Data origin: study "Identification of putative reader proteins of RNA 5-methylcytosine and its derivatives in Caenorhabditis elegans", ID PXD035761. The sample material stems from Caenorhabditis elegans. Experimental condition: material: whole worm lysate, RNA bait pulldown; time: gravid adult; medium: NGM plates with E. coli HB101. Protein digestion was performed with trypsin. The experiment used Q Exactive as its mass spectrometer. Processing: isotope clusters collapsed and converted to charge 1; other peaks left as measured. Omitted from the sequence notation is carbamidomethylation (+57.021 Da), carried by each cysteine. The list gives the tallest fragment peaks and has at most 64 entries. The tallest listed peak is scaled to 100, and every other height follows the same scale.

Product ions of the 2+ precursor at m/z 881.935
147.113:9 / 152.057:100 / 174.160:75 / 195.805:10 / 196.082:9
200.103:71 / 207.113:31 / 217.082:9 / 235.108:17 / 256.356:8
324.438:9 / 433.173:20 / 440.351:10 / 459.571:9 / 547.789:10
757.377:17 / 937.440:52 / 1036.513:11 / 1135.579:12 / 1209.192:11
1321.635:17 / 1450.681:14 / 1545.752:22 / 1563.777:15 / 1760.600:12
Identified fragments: 937.44 [y8], 1036.51 [y9 +V], 1135.58 [y10 +V], 1321.64 [y12 +GE], 1450.68 [y13 +E], 1563.78 [y14 +I], 200.10 [b2 +AQ], 1545.75 [y14-H2O]
Interpretation: AQIEGEVVYEELGNGR [very likely]
Modified residues: none; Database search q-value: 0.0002; Organism: Caenorhabditis elegans